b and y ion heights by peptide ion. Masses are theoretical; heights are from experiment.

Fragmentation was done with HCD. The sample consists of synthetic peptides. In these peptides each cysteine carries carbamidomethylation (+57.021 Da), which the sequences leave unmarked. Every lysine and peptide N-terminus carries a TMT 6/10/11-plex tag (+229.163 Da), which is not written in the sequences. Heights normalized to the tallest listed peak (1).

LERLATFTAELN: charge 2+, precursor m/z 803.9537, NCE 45
133.061[1.00] = y1;
246.145[0.17] = y2;
343.254[0.36] = b1;
457.287[0.21] = b6^2;
472.297[0.36] = b2;
530.821[0.30] = b7^2;
581.345[0.65] = b8^2;
616.864[0.21] = b9^2;
628.398[0.17] = b3;
741.482[0.05] = b4;
812.519[0.06] = b5;
913.567[0.10] = b6;
1060.635[0.06] = b7;
1161.683[0.08] = b8;
1232.720[0.04] = b9;
1361.763[0.02] = b10

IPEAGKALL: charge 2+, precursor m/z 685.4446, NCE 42
343.254[1.00] = b1;
440.307[0.02] = b2;
514.321[0.04] = y8^2;
527.837[0.05] = b6^2;
563.355[0.04] = b7^2;
569.350[0.09] = b3;
619.897[0.03] = b8^2;
640.387[0.04] = b4;
673.481[0.06] = y4;
697.408[0.02] = b5;
730.502[0.13] = y5;
801.540[0.17] = y6;
930.582[0.06] = y7;
1027.635[0.49] = y8

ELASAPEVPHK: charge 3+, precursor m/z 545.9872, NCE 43
257.171[0.89] = y2^2;
305.697[0.23] = y3^2;
359.213[0.32] = b1;
376.276[1.00] = y1;
472.297[0.29] = b2;
513.335[0.51] = y2;
543.334[0.38] = b3;
610.387[0.50] = y3;
630.366[0.61] = b4;
701.403[0.55] = b5;
709.456[0.02] = y4;
798.456[0.03] = b6;
927.498[0.14] = b7